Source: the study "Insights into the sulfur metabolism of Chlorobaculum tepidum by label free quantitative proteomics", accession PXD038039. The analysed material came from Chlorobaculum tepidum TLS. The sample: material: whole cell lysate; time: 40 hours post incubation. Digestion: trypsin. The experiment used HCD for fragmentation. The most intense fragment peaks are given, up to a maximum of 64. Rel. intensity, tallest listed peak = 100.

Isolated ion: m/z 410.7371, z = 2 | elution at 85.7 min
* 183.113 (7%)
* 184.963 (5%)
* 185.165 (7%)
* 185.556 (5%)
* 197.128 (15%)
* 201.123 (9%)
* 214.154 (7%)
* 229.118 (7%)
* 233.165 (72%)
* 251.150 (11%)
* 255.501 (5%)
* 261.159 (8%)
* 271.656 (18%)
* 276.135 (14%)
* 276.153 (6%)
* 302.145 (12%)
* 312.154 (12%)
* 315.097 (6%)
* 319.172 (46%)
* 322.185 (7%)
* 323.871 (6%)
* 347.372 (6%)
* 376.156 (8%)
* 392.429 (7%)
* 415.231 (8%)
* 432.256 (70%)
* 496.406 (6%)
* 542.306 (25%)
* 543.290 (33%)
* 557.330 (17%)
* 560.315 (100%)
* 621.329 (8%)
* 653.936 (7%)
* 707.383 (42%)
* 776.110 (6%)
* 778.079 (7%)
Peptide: LFQLSGR (prob. 0.99)
Chemical formula: C37H61N11O10
Theoretical neutral mass: 819.4603 Da
Mass error: -0.8 ppm
Share of listed intensity explained: 73%
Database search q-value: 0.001
Protein: RecBCD enzyme subunit RecC (recC, Q8KDI2)
Residues: 125-131
Organism: Chlorobaculum tepidum
Precursor neutral mass: 819.460 Da
Order not fixed by the main ion series: S5-R7
Matched peaks:
* 183.113 (7%) internal-LS-H2O
* 184.963 (5%) unassigned
* 185.165 (7%) unassigned
* 185.556 (5%) unassigned
* 197.128 (15%) unassigned
* 201.123 (9%) internal-LS
* 214.154 (7%) unassigned
* 229.118 (7%) unassigned
* 233.165 (72%) a2
* 251.150 (11%) unassigned
* 255.501 (5%) unassigned
* 261.159 (8%) b2
* 271.656 (18%) y5-H2O++
* 276.135 (14%) internal-FQ
* 276.153 (6%) unassigned
* 302.145 (12%) y3-NH3
* 312.154 (12%) unassigned
* 315.097 (6%) unassigned
* 319.172 (46%) y3
* 322.185 (7%) unassigned
* 323.871 (6%) unassigned
* 347.372 (6%) unassigned
* 376.156 (8%) unassigned
* 392.429 (7%) unassigned
* 415.231 (8%) y4-NH3
* 432.256 (70%) y4
* 496.406 (6%) unassigned
* 542.306 (25%) y5-H2O
* 543.290 (33%) y5-NH3
* 557.330 (17%) unassigned
* 560.315 (100%) y5
* 621.329 (8%) unassigned
* 653.936 (7%) unassigned
* 707.383 (42%) y6
* 776.110 (6%) unassigned
* 778.079 (7%) unassigned